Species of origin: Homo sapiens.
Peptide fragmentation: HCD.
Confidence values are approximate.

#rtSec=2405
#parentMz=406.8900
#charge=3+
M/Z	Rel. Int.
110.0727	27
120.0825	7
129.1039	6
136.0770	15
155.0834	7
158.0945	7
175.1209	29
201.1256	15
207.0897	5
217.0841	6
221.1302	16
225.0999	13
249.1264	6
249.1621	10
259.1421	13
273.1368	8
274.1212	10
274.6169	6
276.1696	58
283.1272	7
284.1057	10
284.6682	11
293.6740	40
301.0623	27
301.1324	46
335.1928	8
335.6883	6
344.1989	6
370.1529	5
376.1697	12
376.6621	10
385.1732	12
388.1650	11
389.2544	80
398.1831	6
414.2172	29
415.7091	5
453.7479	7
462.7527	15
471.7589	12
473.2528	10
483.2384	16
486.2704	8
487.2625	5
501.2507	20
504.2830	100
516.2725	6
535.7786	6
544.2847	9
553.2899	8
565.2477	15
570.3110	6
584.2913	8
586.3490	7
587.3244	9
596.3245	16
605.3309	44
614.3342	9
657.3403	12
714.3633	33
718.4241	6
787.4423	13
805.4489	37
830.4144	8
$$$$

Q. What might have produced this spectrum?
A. LYHSLTDLTR
Confidence: almost certain, 99%
Alternative assignments: none in contention

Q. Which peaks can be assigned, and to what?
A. 175.1209 = y1 +R | 276.1696 = y2 +T | 389.2544 = y3 +L | 504.2830 = y4 +D | 605.3309 = y5 +T | 805.4489 = y7 +SL | 471.7589 = y8(2+) +H | 553.2899 = y9(2+) +Y | 414.2172 = b3 +LYH | 501.2507 = b4 +S | 614.3342 = b5 +L | 830.4144 = b7 +TD | 415.7091 = b7(2+) | 158.0945 = y1-17 | 486.2704 = y4-18 | 587.3244 = y5-18 | 787.4423 = y7-18 | 462.7527 = y8-18(2+) | 544.2847 = y9-18(2+) | 483.2384 = b4-18 | 596.3245 = b5-18 | 249.1621 = a2 | 473.2528 = a4 | 201.1256 = internal SL | 207.0897 = internal HS-18 | 217.0841 = internal TD | 225.0999 = internal HS | 273.1368 = internal YH-28 | 301.1324 = internal YH | 370.1529 = internal YHS-18 | 388.1650 = internal YHS | 110.0727 = immonium H | 136.0770 = immonium Y

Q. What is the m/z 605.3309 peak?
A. The ion at m/z 605.3309 is y5, corresponding to the last 5 residues (TDLTR), charge 1+.

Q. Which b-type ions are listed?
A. b3, b4, b5 and b7.

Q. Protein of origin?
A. Stromelysin-1 (MMP3, P08254), residues 239 to 248.

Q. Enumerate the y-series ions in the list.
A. y1, y2, y3, y4, y5, y7, y8 and y9.